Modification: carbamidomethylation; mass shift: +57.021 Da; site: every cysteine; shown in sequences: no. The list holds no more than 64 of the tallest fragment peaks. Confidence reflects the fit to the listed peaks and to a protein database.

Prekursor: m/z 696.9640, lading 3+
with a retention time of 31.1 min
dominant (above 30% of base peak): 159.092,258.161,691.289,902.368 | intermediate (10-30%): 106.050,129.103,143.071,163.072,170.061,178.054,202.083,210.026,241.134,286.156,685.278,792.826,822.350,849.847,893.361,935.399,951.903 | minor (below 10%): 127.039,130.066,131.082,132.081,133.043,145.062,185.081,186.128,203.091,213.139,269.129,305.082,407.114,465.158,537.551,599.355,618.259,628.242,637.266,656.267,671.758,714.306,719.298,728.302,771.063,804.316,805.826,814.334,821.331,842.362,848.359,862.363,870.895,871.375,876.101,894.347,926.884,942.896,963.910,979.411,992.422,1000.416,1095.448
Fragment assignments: 106.05 -> y(1) +S, 163.07 -> y(2) +G, 1000.42 -> y(10), 822.35 -> y(15)^2, 902.37 -> y(16)^2 +C, 951.90 -> y(17)^2 +V, 286.16 -> b(2) +WV, 814.33 -> b(13)^2, 935.40 -> b(15)^2 +LE, 963.91 -> b(16)^2 +G, 992.42 -> b(17)^2 +G, 145.06 -> y(2)-H2O, 202.08 -> y(3)-H2O, 893.36 -> y(16)-H2O^2, 942.90 -> y(17)-H2O^2, 805.83 -> b(13)-NH3^2, 862.36 -> b(14)-NH3^2, 926.88 -> b(15)-NH3^2, 258.16 -> a(2), 691.29 -> parent-NH3^3, 133.04 -> immonium C(cam), 159.09 -> immonium W
Hits:
#1 WVCTERPCPGHCSLEGGS (0.90)
Chemical formula: C85H129N27O29S3; Bond coverage: 8 of 17; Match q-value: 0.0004; Taxon: Homo sapiens; Neutral mass: 2087.870 Da; Stretches of unproven order: T4-C8, P9-S13, L14-E15

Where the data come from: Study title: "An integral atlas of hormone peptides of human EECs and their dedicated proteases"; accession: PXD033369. The sample was obtained from Homo sapiens. No protease was used to prepare these peptides. For these measurements the instrument was Orbitrap Exploris 480.